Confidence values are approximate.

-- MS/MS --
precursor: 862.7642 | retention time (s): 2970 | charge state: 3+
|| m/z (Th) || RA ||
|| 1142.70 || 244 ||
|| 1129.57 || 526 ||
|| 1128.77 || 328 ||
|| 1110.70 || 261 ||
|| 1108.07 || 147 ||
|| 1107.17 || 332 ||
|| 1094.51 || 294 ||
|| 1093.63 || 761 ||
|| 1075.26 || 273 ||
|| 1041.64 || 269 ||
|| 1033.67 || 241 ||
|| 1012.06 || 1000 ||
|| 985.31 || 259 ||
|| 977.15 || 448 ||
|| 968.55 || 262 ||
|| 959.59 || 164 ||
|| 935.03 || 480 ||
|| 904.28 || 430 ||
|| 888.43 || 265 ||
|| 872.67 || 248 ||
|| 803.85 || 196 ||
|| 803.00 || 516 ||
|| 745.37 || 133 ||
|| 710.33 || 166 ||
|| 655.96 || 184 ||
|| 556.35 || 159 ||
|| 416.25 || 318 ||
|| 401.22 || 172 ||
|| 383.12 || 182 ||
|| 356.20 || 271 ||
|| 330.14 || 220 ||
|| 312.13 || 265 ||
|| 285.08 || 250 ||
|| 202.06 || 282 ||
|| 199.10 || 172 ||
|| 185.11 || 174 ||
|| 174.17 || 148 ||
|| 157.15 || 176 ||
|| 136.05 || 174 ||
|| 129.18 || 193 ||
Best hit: NSTAM(+15.99)LTTFNEVNMKPIM(+15.99)DLRK (50%); alternatively NSTAM(+15.99)LTTFNEVNM(+15.99)KPIMDLRK (30%); alternatively NSTAMLTTFNEVNM(+15.99)KPIM(+15.99)DLRK (5%)
Precursor neutral mass: 2585.271 Da
Annotation for the leading candidate:
m/z 129.18: y1-H2O
m/z 174.17: a2
m/z 185.11: b2-NH3
m/z 202.06: b2
m/z 285.08: b3-H2O or y2-H2O
m/z 356.20: b4-H2O
m/z 416.25: y3
m/z 745.37: y12++
m/z 888.43: y7
m/z 977.15: y16++
m/z 1033.67: y17++
m/z 1107.17: y18++
m/z 1129.57: y9-H2O
m/z 1142.70: y19++ or b20++

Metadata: The peptides result from digestion with trypsin. Fragment spectra were generated by HCD and measured on Orbitrap Fusion. Fragments were measured at unit resolution, so match them within 0.5 m/z.